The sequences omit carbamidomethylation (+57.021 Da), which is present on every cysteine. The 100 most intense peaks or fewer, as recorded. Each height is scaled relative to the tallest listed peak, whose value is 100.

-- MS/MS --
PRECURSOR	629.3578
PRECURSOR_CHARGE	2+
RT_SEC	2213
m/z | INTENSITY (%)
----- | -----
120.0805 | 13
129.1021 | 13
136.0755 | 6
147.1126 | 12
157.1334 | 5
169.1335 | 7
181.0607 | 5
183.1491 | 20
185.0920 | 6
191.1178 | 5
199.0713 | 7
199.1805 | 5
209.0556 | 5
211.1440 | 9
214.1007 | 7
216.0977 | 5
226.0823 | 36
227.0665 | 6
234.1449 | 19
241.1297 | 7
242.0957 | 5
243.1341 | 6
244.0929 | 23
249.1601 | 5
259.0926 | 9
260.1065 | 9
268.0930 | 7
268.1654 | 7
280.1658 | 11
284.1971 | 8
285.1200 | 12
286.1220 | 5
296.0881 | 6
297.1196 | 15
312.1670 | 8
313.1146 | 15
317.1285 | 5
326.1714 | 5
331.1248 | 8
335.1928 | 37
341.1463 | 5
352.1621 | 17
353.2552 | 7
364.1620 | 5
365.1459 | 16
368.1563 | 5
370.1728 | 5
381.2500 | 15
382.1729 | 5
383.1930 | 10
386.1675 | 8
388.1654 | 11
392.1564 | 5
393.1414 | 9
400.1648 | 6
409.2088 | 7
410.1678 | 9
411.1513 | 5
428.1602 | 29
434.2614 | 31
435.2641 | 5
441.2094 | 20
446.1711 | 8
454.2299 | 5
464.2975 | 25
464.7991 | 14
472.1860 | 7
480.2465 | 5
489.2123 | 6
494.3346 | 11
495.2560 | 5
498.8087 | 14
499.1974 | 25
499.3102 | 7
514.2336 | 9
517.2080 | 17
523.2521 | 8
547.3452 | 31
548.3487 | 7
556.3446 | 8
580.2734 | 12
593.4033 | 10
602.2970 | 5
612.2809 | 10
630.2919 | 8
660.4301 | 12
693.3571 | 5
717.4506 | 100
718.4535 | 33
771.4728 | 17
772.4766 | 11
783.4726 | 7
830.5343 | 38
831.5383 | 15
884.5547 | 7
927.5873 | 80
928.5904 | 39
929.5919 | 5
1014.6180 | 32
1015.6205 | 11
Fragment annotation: y1 +K (147.11); y2 +S (234.14); y3 +T (335.19); y4 +V (434.26); y5 +I (547.35); y6 +L (660.43); y7 +G (717.45); y8 +L (830.53); y9 +P (927.59); y9^2 (464.30); y10 +S (1014.62); b2 +EN (244.09); b3 +S (331.12); y1-H2O (129.10); y10-H2O^2 (498.81); b2-H2O (226.08); b2-NH3 (227.07); b3-H2O (313.11); b4-H2O (410.17); b4-NH3 (411.15); b5-H2O (523.25); b6-H2O (580.27); b7-H2O (693.36); a2 (216.10); PL-CO internal (183.15); SP internal (185.09); PL internal (211.14); PLG internal (268.17); LGL internal (284.20); PLGL internal (381.25); PLGLI internal (494.33); PLGLIV internal (593.40); y4 isotope (435.26); y9^2 isotope (464.80); y10-H2O^2 isotope (499.31); y5 isotope (548.35); y7 isotope (718.45); y8 isotope (831.54); y9 isotope (928.59); y9 2nd isotope (929.59); y10 isotope (1015.62)
Top hit: ENSPLGLIVTSK
Reliability: very high, 99%
Next best: none
Mods: none
Molecular formula: C55H96N14O19
Calculated monoisotopic mass: 1256.6976 Da
Precursor mass error: +2.7 ppm
Matched intensity: 61%
Bonds covered: 10 of 11
Source protein: T9SS type A sorting domain-containing protein (Fjoh_3108, A5FF99)
Neutral mass: 1256.701 Da
Peptide ends: one end was not made by the enzyme
Residues the ladder does not order: E1-N2

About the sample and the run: The sample comes from Flavobacterium johnsoniae UW101. The sample: strain: UW101; extract: SDS-PAGE gel bands, trypsin digest. Digest: trypsin. Instrument of acquisition: Orbitrap Fusion Lumos.